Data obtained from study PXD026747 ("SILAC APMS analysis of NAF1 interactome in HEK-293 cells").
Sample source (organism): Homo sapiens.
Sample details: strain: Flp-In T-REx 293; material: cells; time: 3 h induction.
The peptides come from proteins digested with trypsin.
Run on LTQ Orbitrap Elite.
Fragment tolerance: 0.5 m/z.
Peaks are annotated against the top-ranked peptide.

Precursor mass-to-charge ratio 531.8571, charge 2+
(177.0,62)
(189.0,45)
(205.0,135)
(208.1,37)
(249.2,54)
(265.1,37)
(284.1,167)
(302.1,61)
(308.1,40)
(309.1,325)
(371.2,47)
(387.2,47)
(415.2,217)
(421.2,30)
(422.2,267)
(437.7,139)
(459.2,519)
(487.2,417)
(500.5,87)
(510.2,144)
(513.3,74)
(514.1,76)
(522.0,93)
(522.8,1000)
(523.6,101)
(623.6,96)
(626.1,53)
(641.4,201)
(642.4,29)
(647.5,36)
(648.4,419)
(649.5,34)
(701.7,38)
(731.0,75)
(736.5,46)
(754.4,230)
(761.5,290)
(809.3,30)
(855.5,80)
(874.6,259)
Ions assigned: b2 189.0, y2 208.1, b3-H2O 284.1, b3 302.1, y3 309.1, a4 387.2, b4 415.2, y4 422.2, y8(2+) 437.7, b5-H2O 510.2, precursor-H2O(2+) 522.8, b6 641.4, b6 iso1 642.4, y6 648.4, y6 iso1 649.5, b7-H2O 736.5, b7 754.4, y7 761.5, b8 855.5, y8 874.6
Match: STLLLLLTGK(+4.03)
Estimated confidence: 99%
Alternative assignments: none in contention
Modified residues: a SILAC label on K10; Chemical formula: C49H87[2H]4N11O14; Precursor mass error: -0.1 ppm; Share of listed intensity explained: 66%; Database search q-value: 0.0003; Protein: ATP-binding cassette sub-family F member 1 (ABCF1, Q8NE71); Organism: Homo sapiens; Order not shown by the fragments: S1-T2, G9-K10